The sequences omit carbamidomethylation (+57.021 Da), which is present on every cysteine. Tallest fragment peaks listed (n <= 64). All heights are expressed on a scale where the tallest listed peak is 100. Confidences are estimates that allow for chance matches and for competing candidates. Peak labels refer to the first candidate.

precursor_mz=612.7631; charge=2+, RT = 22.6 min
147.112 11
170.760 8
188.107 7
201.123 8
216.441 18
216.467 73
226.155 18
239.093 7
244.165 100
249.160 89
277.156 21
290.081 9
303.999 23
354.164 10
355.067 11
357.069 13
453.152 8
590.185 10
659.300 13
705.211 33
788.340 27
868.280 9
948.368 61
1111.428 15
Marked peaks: {"147.112": "y1 +K", "244.165": "y2 +P", "659.300": "y6", "788.340": "y7 +E", "948.368": "y8 +C", "1111.428": "y9 +Y", "277.156": "b2 +LY", "226.155": "y2-H2O", "249.160": "a2", "290.081": "CE internal"}
Ranking:
- LYCENADDPK - 99%
Error: -1.0 ppm
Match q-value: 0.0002
Protein: Isoleucine--tRNA ligase, mitochondrial (IARS2, G3MWG4)
Residues: 806-815
Residues the ladder does not order: N5-D8

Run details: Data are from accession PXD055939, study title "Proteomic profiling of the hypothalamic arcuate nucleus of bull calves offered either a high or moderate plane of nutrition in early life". Origin (species): Bos taurus. Recorded for this sample: material: hypothalamic arcuate nucleus. Proteins were digested with trypsin. Spectra from Q Exactive HF, fragmentation method HCD.